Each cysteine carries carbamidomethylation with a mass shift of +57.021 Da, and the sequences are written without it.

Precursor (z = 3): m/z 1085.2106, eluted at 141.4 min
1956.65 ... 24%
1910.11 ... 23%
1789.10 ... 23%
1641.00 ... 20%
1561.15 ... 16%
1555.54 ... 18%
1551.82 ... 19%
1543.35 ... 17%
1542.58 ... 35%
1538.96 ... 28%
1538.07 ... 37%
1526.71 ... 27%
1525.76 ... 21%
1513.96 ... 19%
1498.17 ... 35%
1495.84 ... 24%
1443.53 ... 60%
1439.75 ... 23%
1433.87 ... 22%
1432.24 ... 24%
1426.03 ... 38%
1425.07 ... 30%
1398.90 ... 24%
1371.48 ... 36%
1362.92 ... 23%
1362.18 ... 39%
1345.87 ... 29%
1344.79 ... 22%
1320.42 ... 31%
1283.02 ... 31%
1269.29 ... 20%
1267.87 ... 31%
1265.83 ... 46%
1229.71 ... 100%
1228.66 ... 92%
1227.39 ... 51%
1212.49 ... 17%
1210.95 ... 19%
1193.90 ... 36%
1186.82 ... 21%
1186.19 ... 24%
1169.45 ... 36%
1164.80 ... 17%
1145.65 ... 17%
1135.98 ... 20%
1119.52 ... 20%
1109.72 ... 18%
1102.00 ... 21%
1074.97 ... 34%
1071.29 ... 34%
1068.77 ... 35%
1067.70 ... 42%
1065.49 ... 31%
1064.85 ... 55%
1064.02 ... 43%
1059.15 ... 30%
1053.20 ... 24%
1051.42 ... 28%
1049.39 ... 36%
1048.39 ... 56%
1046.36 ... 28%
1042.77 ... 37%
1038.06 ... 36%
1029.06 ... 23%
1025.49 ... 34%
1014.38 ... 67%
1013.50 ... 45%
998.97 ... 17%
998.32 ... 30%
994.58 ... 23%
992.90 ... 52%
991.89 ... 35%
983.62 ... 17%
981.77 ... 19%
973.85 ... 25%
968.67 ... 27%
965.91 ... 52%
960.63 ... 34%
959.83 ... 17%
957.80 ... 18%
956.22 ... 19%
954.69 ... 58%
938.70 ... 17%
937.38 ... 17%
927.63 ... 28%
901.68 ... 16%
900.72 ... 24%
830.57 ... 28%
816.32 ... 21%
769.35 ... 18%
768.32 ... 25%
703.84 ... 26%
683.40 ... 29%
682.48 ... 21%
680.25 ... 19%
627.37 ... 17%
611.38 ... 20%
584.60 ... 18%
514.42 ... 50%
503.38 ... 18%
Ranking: not identified

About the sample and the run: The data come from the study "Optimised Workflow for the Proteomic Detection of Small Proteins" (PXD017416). In terms of species, the sample is from Bacillus subtilis subsp. subtilis str. 168. Digestion of the proteins employed trypsin. Frag. method: CID. Fragments were measured at unit resolution, so match them within 0.5 m/z.